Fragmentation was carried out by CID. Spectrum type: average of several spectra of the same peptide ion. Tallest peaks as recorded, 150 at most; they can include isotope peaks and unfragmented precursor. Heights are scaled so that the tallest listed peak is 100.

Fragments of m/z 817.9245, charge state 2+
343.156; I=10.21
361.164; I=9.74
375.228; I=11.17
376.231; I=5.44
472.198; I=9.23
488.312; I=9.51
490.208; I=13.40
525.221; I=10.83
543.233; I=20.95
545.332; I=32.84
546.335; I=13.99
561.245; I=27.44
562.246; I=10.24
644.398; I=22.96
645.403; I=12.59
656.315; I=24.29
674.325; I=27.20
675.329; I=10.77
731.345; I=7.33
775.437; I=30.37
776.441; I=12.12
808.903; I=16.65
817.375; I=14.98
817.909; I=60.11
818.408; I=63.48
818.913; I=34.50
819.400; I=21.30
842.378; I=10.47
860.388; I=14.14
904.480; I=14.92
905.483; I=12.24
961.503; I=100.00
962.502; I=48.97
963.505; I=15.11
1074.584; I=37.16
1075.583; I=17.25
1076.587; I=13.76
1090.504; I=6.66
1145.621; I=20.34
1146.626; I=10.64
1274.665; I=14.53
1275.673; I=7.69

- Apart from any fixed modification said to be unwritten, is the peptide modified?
  No, none to report.

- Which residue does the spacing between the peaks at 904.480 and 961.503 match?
  Gap of 57.023 observed, consistent with residue mass 57.021 for glycine (G).

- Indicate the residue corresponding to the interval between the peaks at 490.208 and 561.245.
  Observed difference: 71.037. Matching residue: alanine (A). Residue mass: 71.037.

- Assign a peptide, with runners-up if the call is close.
  SSSVEALGEMVGLVTR
Reliability: 0.99

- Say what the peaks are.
  375.228 [y3] | 488.312 [y4] | 545.332 [y5] | 644.398 [y6] | 775.437 [y7] | 904.480 [y8] | 961.503 [y9] | 1074.584 [y10] | 1145.621 [y11] | 1274.665 [y12] | 361.164 [b4] | 490.208 [b5] | 561.245 [b6] | 674.325 [b7] | 731.345 [b8] | 860.388 [b9] | 1090.504 [b11] | 343.156 [b4-H2O] | 472.198 [b5-H2O] | 543.233 [b6-H2O] | 656.315 [b7-H2O] | 842.378 [b9-H2O] | 808.903 [precursor-H2O++] | 817.909 [precursor++] | 376.231 [y3 isotope] | 546.335 [y5 isotope] | 562.246 [b6 isotope] | 645.403 [y6 isotope] | 675.329 [b7 isotope] | 776.441 [y7 isotope] | 818.408 [precursor++ isotope] | 818.913 [precursor++ 2nd isotope] | 905.483 [y8 isotope] | 962.502 [y9 isotope] | 963.505 [y9 2nd isotope] | 1075.583 [y10 isotope] | 1076.587 [y10 2nd isotope] | 1146.626 [y11 isotope] | 1275.673 [y12 isotope]